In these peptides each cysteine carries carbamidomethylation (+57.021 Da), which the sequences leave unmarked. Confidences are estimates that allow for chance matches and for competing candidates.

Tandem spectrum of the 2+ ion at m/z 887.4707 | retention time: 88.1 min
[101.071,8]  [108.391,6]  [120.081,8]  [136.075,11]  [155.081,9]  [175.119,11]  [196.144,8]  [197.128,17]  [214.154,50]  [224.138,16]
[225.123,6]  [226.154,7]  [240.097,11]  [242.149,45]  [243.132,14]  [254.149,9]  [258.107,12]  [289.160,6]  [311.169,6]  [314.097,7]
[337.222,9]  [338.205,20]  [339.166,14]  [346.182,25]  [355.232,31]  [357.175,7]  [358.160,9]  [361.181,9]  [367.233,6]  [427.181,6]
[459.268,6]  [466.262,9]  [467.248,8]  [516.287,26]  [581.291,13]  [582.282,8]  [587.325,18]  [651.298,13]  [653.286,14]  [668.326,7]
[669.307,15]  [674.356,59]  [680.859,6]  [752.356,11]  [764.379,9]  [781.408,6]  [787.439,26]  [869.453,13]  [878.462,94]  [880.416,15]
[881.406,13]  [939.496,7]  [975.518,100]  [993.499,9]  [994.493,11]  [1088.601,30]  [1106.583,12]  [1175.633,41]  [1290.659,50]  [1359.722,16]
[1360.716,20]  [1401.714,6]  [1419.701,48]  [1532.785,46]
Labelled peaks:
y1 +R 175.12
y3 +GG 289.16
y4 +G 346.18
y5 +L 459.27
y6 +G 516.29
y7 +A 587.33
y8 +S 674.36
y9 +L 787.44
y11 +ST 975.52
y12 +L 1088.60
y13 +S 1175.63
y14 +D 1290.66
y15 +E 1419.70
y16 +L 1532.79
b2 +QL 242.15
b3 +L 355.23
b2-H2O 224.14
b2-NH3 225.12
b3-H2O 337.22
b3-NH3 338.21
b4-H2O 466.26
b4-NH3 467.25
b5-H2O 581.29
b6-H2O 668.33
b6-NH3 669.31
b7-H2O 781.41
a1 101.07
a2 214.15
prec-H2O++ 878.46
int LE 243.13
int LED 358.16
Top candidate: QLLEDSLSTLSAGLGGGR (almost certain, 99%)
Mass error: +0.0 ppm
Observed mass: 1772.927 Da
Order not shown by the fragments: Q1-L2, S8-T9
Probable second peptide in the scan: EQVFSTYSDNQPGVLIQVYEGER/3 at m/z 886.76, with b2 258.11, b3 357.18, y3 361.18, y5 653.29, y6 752.36, y7 880.42, y8 993.50, y9 1106.58, y12 1359.72

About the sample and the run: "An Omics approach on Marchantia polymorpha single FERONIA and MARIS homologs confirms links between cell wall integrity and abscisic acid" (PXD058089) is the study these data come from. In terms of species, the sample is from Marchantia polymorpha. Cleavage enzyme: trypsin. Acquisition details: instrument Q Exactive Plus, fragmentation HCD.